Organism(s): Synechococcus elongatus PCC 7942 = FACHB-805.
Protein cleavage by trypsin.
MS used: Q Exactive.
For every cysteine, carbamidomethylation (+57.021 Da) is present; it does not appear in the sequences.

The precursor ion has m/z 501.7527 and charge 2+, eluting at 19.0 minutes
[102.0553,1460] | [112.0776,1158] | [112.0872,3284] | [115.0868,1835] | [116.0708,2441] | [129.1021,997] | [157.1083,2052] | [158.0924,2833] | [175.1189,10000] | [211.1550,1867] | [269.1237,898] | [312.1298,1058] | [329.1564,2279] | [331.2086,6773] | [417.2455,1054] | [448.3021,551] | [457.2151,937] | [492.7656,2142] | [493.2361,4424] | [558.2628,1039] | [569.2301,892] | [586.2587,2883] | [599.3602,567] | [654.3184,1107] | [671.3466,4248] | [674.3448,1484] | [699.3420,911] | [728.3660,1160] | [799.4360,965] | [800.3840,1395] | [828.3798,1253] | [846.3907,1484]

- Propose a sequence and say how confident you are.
  RGDQELER
Confidence in the match: near certain, 99%

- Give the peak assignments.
  Imm-E (102.0553), Imm-R-NH3 (112.0872), y1-H2O (157.1083), y1-NH3 (158.0924), y1 (175.1189), b3-NH3 (312.1298), b3 (329.1564), y3 (417.2455), b4 (457.2151), prec-NH3++ (493.2361), a5 (558.2628), b5-NH3 (569.2301), b5 (586.2587), a6 (671.3466), y5 (674.3448), b6 (699.3420), a7 (800.3840), b7 (828.3798), y7 (846.3907)

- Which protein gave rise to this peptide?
  Cyclic nucleotide-binding domain (cNMP-BD) protein (Synpcc7942_1957, Q54777), residues 66 to 73.

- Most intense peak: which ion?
  Peak m/z 175.1189 -> y1: the last residue (R), charge 1+.

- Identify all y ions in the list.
  y1, y3, y5 and y7.

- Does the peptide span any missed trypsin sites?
  The number of missed sites is 1: after R1.